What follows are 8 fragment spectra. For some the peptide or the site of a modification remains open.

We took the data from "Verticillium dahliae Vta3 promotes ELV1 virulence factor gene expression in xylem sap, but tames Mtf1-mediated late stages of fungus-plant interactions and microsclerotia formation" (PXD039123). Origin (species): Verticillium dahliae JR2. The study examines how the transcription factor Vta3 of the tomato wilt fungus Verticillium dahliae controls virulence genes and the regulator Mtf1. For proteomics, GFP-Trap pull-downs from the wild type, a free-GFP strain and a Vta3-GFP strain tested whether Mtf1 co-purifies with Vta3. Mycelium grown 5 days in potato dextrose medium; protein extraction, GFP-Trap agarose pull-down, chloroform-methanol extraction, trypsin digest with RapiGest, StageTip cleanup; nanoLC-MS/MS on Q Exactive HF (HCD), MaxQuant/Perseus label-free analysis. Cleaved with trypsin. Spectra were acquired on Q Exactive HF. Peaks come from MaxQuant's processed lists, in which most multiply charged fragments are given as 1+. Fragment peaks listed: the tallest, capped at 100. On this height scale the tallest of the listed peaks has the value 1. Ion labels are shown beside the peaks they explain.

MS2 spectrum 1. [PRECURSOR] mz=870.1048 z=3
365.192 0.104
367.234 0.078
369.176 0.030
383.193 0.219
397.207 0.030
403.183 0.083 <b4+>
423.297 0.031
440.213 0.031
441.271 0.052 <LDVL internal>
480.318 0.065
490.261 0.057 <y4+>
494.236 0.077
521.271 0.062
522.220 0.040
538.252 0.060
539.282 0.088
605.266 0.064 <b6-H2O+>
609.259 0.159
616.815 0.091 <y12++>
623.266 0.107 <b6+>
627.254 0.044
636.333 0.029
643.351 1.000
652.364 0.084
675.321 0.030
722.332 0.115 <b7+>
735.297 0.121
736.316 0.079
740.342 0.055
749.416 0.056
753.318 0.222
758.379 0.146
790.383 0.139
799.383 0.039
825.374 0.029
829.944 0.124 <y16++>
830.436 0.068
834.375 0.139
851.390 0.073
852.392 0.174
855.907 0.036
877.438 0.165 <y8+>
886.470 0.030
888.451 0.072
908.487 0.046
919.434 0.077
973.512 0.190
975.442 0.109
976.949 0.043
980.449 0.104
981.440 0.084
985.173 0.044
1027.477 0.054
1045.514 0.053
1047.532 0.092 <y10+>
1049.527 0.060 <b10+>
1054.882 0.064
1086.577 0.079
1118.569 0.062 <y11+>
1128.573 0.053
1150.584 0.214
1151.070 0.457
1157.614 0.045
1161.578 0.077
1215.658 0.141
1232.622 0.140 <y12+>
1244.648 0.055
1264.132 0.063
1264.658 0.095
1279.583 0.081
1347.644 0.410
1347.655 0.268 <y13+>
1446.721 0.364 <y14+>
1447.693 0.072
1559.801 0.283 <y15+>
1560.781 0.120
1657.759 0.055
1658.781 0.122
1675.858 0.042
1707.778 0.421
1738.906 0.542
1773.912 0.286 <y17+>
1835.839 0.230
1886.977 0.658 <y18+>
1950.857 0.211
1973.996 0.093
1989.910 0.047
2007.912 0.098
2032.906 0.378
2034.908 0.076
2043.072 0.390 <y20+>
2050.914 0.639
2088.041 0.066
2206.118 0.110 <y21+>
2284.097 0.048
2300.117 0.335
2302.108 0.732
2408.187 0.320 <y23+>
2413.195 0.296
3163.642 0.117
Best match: VTSDYGVLDVLVN(+0.98)NAGISGKDEVSR - 99%

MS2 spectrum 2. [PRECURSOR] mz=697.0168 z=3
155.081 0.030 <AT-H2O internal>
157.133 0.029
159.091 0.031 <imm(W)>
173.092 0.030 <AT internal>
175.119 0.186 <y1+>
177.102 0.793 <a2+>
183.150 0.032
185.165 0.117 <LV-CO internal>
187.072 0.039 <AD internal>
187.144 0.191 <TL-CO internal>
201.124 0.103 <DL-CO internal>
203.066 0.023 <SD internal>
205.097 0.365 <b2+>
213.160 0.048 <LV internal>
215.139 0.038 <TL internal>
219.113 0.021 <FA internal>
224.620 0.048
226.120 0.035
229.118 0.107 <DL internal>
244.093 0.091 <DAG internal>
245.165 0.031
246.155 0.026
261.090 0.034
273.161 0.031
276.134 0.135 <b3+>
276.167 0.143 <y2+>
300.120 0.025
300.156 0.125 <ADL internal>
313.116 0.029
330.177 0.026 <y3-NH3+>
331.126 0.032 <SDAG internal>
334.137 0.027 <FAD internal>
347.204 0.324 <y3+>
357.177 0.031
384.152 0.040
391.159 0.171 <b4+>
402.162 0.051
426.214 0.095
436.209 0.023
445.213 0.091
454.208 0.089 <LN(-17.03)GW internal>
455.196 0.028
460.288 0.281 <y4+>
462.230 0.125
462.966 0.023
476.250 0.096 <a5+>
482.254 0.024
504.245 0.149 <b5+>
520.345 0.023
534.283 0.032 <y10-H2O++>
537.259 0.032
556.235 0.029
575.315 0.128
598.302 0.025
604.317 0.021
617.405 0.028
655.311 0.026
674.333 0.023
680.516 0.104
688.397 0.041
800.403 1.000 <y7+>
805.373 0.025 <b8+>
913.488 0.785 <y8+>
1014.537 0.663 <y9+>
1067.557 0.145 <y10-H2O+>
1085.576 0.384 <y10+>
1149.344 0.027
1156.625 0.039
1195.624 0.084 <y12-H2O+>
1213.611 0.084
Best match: GFADLVSDAGAATLN(-17.03)GWLATR - 70%

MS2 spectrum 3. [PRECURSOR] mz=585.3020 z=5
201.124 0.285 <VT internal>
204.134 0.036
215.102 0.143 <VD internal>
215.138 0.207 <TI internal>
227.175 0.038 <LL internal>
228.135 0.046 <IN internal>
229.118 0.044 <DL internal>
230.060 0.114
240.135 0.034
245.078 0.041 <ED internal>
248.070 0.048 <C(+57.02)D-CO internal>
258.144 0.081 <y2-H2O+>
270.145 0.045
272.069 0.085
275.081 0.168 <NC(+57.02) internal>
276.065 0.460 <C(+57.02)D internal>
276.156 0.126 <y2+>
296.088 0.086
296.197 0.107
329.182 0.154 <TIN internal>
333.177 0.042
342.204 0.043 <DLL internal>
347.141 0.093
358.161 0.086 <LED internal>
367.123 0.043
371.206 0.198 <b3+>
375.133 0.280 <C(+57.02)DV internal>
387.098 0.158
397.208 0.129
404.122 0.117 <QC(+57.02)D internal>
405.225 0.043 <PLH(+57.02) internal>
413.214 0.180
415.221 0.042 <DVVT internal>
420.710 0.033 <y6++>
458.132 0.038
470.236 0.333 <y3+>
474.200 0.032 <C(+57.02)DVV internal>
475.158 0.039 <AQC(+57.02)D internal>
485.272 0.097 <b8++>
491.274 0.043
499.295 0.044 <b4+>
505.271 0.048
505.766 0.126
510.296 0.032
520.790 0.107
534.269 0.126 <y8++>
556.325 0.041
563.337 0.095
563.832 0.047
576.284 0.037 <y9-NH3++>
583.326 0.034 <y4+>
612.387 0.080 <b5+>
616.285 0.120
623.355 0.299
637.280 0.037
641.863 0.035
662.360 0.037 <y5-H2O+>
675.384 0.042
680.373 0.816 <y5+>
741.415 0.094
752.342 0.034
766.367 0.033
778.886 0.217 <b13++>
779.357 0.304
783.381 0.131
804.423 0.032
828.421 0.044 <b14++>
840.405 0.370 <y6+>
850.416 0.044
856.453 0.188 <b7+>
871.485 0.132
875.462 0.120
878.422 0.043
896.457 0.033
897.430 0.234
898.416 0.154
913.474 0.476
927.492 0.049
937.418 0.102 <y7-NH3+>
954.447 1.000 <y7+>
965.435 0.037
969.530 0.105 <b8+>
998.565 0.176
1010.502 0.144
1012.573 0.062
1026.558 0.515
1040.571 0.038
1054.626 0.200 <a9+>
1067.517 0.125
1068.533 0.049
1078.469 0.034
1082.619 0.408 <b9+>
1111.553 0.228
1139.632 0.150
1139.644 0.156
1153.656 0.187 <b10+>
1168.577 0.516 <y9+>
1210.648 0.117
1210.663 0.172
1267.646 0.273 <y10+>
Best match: RVDKLEDLLAQC(+57.02)DVVTINC(+57.02)PLH(+57.02)EK - 70%

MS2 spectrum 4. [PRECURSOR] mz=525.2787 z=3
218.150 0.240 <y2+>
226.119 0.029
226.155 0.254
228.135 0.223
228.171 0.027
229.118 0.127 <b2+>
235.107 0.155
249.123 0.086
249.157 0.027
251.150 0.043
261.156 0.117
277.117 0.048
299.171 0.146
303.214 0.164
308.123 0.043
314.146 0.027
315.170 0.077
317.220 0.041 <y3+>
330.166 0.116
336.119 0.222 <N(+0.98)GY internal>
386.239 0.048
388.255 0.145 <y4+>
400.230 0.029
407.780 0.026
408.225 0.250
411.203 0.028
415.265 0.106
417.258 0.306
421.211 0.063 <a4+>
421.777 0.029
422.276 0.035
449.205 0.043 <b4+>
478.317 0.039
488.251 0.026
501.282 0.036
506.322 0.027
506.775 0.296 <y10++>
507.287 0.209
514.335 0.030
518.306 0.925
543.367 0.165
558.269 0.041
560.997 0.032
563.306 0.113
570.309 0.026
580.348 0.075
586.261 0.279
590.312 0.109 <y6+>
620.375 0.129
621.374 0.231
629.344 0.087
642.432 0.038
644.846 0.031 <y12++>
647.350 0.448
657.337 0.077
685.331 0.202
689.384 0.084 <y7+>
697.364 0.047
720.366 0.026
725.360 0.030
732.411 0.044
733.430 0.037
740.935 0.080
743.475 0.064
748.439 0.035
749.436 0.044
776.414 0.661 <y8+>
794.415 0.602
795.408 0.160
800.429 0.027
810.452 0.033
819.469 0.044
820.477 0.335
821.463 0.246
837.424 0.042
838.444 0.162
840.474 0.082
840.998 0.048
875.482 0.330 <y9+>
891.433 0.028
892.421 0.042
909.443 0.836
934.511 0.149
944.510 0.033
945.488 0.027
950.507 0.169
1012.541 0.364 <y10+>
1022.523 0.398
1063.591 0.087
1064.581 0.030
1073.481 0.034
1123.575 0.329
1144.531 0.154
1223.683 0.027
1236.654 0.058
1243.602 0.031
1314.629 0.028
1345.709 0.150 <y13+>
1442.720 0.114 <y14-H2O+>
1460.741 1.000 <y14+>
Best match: IN(+0.98)GYIHVSVSDAVAK - 95%

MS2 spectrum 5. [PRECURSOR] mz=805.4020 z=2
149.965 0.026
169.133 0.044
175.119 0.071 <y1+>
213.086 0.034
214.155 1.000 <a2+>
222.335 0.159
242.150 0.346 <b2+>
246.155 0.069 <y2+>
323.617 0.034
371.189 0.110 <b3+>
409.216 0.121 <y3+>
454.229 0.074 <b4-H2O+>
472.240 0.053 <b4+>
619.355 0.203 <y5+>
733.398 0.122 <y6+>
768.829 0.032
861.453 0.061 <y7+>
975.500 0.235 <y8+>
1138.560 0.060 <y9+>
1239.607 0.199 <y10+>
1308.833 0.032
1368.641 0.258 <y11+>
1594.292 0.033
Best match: (+57.02)-ALETYNQNPLYAR - 70%

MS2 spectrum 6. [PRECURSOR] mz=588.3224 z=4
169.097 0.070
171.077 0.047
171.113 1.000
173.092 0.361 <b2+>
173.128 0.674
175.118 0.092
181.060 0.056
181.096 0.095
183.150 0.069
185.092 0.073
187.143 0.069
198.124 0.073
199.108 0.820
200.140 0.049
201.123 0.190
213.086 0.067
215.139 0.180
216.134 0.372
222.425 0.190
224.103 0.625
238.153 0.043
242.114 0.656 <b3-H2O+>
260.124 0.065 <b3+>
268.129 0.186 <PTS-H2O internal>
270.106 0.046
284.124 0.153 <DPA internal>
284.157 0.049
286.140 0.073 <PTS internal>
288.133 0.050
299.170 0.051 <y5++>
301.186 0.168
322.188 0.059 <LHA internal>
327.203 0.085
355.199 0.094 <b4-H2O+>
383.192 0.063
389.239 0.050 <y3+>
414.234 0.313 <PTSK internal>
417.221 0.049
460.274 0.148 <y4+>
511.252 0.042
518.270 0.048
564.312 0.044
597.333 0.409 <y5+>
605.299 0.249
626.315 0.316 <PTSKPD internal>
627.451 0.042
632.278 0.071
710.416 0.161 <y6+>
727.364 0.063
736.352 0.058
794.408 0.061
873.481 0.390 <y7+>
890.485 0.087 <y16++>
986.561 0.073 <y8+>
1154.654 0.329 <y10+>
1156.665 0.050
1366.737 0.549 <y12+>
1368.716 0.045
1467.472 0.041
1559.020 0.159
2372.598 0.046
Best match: ATSLPTPTSKPDPAIYLHALEK - 99%

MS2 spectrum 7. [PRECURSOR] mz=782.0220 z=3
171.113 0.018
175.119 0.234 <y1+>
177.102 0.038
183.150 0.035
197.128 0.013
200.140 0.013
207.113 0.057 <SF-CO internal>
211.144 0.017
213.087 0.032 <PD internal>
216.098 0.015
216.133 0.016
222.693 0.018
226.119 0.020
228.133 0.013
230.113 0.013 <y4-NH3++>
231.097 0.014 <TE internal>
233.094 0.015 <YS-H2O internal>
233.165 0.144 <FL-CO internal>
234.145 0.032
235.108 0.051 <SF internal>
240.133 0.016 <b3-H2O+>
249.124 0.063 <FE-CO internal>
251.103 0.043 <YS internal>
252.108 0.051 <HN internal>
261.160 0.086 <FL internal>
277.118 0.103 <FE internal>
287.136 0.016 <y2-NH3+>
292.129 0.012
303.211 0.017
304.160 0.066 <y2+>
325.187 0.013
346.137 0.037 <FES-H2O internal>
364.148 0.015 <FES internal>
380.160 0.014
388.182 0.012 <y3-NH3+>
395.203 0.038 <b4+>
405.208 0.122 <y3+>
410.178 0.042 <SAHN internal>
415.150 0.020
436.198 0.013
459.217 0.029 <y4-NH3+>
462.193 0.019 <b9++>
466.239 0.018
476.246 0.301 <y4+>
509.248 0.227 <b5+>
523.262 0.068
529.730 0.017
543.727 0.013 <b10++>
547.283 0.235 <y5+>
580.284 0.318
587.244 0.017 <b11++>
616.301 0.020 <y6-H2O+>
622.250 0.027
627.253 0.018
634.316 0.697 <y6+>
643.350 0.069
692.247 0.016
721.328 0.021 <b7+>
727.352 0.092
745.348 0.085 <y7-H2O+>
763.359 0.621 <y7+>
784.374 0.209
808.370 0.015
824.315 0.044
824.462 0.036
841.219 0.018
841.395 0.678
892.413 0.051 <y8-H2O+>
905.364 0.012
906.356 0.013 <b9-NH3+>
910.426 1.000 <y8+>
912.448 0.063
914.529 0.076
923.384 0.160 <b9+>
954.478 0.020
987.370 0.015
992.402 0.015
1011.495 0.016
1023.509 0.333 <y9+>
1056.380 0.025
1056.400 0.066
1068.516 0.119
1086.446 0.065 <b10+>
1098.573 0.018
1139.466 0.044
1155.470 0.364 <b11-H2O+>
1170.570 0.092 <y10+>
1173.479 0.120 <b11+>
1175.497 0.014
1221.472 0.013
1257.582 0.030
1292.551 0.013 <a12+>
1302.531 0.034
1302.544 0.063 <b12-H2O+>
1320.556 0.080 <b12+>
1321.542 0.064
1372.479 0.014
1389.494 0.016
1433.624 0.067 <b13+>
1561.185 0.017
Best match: VSAHNPDSDYSFLFESAATER selected as M+1 - 99%

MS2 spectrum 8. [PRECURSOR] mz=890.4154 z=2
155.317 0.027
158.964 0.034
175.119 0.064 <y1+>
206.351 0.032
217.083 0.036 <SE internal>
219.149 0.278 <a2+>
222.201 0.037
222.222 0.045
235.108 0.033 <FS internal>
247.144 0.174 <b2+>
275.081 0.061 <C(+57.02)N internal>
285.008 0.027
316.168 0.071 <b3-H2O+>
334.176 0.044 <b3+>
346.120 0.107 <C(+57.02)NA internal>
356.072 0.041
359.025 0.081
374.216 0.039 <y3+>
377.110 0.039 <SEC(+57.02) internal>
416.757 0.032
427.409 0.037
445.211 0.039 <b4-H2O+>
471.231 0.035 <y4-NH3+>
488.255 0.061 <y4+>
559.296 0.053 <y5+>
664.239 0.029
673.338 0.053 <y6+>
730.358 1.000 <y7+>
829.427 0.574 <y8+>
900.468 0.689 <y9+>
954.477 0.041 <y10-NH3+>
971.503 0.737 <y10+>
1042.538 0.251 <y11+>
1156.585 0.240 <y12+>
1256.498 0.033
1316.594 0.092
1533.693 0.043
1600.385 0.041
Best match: VFSEC(+57.02)NAAAVGNANAQR selected as M+1 - 99%